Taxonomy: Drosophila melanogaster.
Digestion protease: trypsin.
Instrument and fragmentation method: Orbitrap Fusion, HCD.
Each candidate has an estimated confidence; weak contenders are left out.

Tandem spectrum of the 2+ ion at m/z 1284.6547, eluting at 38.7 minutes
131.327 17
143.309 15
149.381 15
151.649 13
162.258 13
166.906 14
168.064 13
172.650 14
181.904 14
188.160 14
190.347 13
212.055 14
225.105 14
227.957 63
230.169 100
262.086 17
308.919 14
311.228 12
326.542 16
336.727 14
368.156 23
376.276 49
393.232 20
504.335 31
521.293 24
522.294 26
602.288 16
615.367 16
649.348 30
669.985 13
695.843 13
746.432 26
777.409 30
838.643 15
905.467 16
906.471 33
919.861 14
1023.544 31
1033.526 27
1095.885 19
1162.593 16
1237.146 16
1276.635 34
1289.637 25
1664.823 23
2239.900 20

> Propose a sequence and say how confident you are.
{"(+229.16)-YQQQQQQQQQYNNQQK(+229.16)": "99%"}

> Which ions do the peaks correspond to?
tag ion = 230.169; y1 = 376.276; y6 = 1023.544; y2 = 504.335; b4 = 777.409; b3 = 649.348; b6 = 1033.526; y4 = 746.432; b8 = 1289.637; b2 = 521.293; b1 = 393.232; b5 = 905.467; y3-NH3 = 615.367; y9-NH3(2+) = 695.843

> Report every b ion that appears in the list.
b1, b2, b3, b4, b5, b6 and b8.

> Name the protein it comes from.
Isoform C of PDZ and LIM domain protein Zasp (Zasp52, A1ZA47-3), residues 807 to 822; it is shared, with other genes numbering 2.

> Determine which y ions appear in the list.
y1, y2, y4 and y6.

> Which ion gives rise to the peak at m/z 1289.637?
The peak at m/z 1289.637 belongs to b8, i.e. the first 8 residues (YQQQQQQQ), charge 1+.